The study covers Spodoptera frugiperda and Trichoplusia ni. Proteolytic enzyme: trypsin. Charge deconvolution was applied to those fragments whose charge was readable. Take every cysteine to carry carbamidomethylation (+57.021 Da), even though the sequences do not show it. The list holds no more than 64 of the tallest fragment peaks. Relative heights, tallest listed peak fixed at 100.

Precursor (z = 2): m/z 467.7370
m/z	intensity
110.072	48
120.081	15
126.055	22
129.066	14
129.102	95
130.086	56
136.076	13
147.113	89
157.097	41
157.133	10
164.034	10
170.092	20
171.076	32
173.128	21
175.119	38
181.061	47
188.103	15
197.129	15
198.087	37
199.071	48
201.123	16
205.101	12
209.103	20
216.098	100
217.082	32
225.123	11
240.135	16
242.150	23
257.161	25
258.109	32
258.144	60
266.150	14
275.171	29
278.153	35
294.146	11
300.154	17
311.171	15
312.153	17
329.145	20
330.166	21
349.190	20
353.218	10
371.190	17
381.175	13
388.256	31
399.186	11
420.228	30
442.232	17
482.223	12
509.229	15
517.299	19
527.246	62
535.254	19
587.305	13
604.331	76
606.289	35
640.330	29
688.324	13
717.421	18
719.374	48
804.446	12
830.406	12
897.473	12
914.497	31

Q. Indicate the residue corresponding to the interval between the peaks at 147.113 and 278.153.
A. The two peaks differ by 131.040; this matches methionine (M), residue mass 131.040.

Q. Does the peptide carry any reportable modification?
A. The answer is no.

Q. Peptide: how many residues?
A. A total of 9 residues.

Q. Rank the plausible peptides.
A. SQLADAAMK [99%]

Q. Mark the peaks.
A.
129.102	y1-H2O
130.086	y1-NH3
147.113	y1
188.103	a2
198.087	b2-H2O
199.071	b2-NH3
216.098	b2
258.109	internal ADA
278.153	y2
300.154	internal LAD
311.171	b3-H2O
312.153	b3-NH3
329.145	internal ADAA
349.190	y3
371.190	internal LADA
420.228	y4
535.254	y5
606.289	y6
719.374	y7
830.406	y8-NH3

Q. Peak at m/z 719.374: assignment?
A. m/z 719.374 is identified as y7, representing the last 7 residues (LADAAMK), charge 1+.